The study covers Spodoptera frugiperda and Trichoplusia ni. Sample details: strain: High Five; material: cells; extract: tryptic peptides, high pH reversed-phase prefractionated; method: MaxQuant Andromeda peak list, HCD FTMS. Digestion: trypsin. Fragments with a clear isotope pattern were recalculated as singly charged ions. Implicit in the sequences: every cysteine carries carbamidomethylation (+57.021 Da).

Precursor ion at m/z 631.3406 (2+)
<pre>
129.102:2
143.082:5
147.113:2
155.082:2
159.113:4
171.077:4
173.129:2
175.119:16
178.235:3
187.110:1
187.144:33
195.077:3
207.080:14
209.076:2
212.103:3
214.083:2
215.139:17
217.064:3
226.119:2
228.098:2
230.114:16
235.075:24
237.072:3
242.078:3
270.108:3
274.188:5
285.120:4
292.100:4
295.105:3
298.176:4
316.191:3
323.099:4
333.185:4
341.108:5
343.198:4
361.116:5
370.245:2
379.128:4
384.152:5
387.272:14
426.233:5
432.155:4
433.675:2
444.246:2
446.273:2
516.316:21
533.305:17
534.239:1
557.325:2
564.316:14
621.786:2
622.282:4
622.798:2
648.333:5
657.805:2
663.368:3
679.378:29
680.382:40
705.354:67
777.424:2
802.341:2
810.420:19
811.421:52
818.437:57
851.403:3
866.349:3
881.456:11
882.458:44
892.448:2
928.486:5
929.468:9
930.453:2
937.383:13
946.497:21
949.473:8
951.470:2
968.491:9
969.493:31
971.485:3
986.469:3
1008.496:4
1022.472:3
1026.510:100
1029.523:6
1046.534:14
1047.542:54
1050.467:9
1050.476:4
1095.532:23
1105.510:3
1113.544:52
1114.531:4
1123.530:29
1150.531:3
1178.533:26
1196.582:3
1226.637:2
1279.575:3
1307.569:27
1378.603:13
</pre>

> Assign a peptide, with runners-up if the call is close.
TLTQLGDSLSAR
Confidence: very strong
Close rivals: none found

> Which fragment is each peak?
175.12	y1
187.14	a2
215.14	b2
298.18	b3-18
333.19	y3
343.20	internal LTQ
426.23	b4-18
444.25	b4
446.27	y4
533.31	y5
557.33	b5
648.33	y6
705.35	y7
818.44	y8
928.49	y9-18
929.47	y9-17
946.50	y9
1047.54	y10

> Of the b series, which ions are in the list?
b2, b4 and b5.

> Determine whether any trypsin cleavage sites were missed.
None were missed.

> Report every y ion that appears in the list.
y1, y3, y4, y5, y6, y7, y8, y9 and y10.